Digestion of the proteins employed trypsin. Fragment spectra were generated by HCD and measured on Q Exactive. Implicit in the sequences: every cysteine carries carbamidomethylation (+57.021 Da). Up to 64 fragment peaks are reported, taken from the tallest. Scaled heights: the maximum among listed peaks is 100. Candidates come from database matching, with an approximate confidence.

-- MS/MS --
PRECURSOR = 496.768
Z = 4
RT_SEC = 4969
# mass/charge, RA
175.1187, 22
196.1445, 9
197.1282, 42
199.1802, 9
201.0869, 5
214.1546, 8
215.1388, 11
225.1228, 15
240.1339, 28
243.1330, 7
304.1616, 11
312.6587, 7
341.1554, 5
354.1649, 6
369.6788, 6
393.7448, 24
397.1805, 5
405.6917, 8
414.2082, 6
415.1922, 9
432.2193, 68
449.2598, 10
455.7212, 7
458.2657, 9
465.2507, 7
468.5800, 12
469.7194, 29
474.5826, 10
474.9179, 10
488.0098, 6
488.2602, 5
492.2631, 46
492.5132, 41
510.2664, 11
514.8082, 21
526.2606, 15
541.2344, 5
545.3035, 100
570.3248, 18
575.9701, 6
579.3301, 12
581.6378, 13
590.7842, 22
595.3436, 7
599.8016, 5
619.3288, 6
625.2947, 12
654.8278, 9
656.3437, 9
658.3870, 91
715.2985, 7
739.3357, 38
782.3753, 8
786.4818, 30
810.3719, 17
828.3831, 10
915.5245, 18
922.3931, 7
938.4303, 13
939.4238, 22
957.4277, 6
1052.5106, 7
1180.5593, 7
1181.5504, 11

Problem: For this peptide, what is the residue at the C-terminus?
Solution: Arginine (R).

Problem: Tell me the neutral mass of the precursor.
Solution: 1983.043 Da, which is the difference m/z − 1.00728 multiplied by 4.

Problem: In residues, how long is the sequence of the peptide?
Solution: Residues: 16.

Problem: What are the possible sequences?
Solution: QLERDNAELEKLIQER - almost certain

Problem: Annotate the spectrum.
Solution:
ion	m/z
y1	175.12
internal AE	201.09
a2	214.15
internal LE-CO	215.14
b2-NH3	225.12
internal LE	243.13
y2	304.16
b5-H2O++	312.66
b3-NH3	354.16
b6-H2O++	369.68
y6++	393.74
b7-NH3++	405.69
y3-H2O	414.21
y3-NH3	415.19
y3	432.22
y7-H2O++	449.26
y7++	458.27
b8-H2O++	469.72
precursor-H2O++++	492.26
precursor-NH3++++	492.51
b4-NH3	510.27
y8++	514.81
b9-H2O++	526.26
y4	545.30
y9-H2O++	570.32
y9++	579.33
y14+++	581.64
b10-H2O++	590.78
y15+++	619.33
b5-NH3	625.29
b11-H2O++	654.83
y5	658.39
b6-NH3	739.34
y6	786.48
b7-NH3	810.37
y7	915.52
b8-H2O	938.43
b8-NH3	939.42
b10-H2O	1180.56
b10-NH3	1181.55